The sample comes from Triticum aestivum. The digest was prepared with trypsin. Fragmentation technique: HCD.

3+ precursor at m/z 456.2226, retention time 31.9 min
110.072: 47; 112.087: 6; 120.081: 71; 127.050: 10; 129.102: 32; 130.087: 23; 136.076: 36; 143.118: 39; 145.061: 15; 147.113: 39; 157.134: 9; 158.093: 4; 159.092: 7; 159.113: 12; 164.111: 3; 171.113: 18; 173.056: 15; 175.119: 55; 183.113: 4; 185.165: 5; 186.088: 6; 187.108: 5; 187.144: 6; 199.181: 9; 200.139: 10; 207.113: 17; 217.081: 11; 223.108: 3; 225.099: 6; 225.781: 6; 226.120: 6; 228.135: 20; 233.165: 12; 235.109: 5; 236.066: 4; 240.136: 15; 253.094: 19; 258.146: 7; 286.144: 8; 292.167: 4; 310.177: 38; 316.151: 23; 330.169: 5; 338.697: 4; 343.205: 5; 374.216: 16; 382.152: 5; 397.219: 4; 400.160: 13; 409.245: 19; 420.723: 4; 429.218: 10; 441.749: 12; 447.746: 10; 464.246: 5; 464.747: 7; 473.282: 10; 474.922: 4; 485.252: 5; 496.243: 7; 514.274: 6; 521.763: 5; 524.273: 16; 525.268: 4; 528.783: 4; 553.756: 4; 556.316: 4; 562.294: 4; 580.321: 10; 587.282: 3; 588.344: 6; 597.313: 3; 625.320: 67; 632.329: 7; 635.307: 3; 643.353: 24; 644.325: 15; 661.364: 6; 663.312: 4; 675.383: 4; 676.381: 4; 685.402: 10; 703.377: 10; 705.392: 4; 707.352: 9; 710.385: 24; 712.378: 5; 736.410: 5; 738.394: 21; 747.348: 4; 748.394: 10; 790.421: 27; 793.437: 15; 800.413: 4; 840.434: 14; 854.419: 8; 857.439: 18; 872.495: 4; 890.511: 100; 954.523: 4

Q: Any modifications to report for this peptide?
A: Yes, the peptide carries oxidation on M7.

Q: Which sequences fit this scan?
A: LFDHFSM(ox)VAQR [99%]

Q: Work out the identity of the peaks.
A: F immonium at 120.081, y1 at 175.119, H immonium at 110.072, y7-64 at 790.421, y6-64 at 643.353, y3 at 374.216, a2 at 233.165, y4 at 473.282, y6 at 707.352, y7 at 854.419, y8(2+) at 496.243, R-17 immonium at 112.087, y8-64(2+) at 464.246, y1-17 at 158.093, b6 at 747.348, y9(2+) at 553.756

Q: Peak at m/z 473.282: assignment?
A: m/z 473.282 corresponds to y4, i.e. the last 4 residues (VAQR), charge 1+.

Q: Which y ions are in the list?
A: y1, y3, y4, y6, y7, y8 and y9.

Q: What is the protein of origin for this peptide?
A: Acyl-[acyl-carrier-protein] desaturase (A0A3B6ENR3), residues 397 to 407; number of other genes with the same peptide: 5.